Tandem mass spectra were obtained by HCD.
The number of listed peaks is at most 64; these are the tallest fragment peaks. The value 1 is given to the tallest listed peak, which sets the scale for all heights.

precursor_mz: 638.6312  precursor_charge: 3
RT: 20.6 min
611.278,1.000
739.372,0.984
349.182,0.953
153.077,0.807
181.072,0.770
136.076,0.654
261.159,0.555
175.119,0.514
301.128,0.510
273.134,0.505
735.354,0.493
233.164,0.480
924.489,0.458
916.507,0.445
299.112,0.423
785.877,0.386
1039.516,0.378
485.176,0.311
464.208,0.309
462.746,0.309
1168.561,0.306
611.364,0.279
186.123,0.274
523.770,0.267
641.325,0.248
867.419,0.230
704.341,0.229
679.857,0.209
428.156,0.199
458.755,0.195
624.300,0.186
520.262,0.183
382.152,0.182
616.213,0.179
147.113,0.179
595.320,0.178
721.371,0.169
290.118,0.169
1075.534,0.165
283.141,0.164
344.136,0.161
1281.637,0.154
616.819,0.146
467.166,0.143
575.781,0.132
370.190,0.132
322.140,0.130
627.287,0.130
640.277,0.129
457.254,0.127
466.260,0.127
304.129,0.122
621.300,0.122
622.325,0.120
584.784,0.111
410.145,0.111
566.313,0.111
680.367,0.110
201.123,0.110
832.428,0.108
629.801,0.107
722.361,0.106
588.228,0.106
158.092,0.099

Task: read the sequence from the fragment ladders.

The neutral mass is 1912.872 Da for the 3+ precursor at m/z 638.6312.

With water plus a proton (19.018) as the starting point, the y ladder from the C-terminus reads:
y1 175.119: +156.101 = R
y3 349.182: +174.063 = perhaps S + S
y4 464.208: +115.026 = D
y5 611.278: +147.070 = F
y6 739.372: +128.094 = K
y8 924.489: +185.117 = a gap consistent with G + K
y9 1039.516: +115.027 = D
y10 1168.561: +129.045 = E
y11 1281.637: +113.076 = L/I
What is left from the last y ion to MH+: 632.24 = an open gap

b series from the N-terminal end, starting value H+ (1.007):
b1 181.072: +180.065 = H with the terminal +43.01
b2 344.136: +163.064 = Y

Between the cleavages of b 344.136 and y 1281.637, by the precursor mass: 289.11 = an open gap

Putting the steps together: [Carbamyl]-HY<289.11>LED<185.117>KFD<174.063>R. This is not a full sequence. Mass does not tell L from I, so L stands for either.

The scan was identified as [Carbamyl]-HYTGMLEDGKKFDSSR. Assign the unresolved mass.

289.11 = TGM (calculated 289.110)
185.117 = GK (calculated 185.116)
174.063 = SS (calculated 174.064)
The peptide's calculated mass is 1912.874 Da.

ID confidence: 0.99
Matched peaks:
- y(1) +R, 175.119
- y(3) +SS, 349.182
- y(4) +D, 464.208
- y(5) +F, 611.278
- y(6) +K, 739.372
- y(6)++, 370.190
- y(8) +GK, 924.489
- y(8)++, 462.746
- y(9) +D, 1039.516
- y(9)++, 520.262
- y(10) +E, 1168.561
- y(10)++, 584.784
- y(11) +L, 1281.637
- y(11)++, 641.325
- y(13)++ +GM, 735.354
- y(14)++ +T, 785.877
- y(15)++ +Y, 867.419
- b(1) +[Carbamyl]-H, 181.072
- b(2) +Y, 344.136
- y(1)-NH3, 158.092
- y(10)-H2O++, 575.781
- a(1), 153.077
- int(GK), 186.123
- int(TGM), 290.118
- int(YTG-H2O), 304.129
- int(YTG), 322.140
- Imm-Y, 136.076